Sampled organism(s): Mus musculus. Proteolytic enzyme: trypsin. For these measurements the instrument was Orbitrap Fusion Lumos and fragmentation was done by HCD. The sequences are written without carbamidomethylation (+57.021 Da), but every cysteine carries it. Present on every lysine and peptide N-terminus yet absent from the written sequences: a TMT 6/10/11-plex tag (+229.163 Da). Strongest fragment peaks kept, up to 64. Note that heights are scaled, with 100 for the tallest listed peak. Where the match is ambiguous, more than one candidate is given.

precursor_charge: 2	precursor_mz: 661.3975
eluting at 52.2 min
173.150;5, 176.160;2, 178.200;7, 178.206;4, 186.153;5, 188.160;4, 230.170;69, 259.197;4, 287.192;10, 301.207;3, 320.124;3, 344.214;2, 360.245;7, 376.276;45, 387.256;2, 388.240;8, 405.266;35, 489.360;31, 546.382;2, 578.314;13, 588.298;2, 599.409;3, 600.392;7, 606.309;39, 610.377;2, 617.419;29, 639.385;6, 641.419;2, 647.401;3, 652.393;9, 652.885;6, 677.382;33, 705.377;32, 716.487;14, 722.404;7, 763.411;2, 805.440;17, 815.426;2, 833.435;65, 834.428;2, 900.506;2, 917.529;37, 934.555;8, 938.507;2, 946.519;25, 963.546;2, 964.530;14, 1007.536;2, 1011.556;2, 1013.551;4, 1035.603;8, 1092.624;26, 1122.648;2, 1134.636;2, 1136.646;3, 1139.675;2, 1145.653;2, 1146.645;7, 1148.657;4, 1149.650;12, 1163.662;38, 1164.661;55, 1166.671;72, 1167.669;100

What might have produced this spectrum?
GTW[+31.9898]VQLK, probability 0.90

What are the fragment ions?
| m/z | ion |
|---|---|
| 376.276 | y1 |
| 489.360 | y2 |
| 617.419 | y3 |
| 716.487 | y4 |
| 934.555 | y5 |
| 1035.603 | y6 |
| 287.192 | b1 |
| 388.240 | b2 |
| 606.309 | b3 |
| 705.377 | b4 |
| 833.435 | b5 |
| 946.519 | b6 |
| 599.409 | y3-H2O |
| 600.392 | y3-NH3 |
| 917.529 | y5-NH3 |
| 588.298 | b3-H2O |
| 815.426 | b5-H2O |
| 259.197 | a1 |
| 360.245 | a2 |
| 578.314 | a3 |
| 677.382 | a4 |
| 805.440 | a5 |
| 652.393 | precursor-H2O^2+ |
| 652.885 | precursor-NH3^2+ |
| 320.124 | int(TW[+31.9898]) |
| 230.170 | intact tag |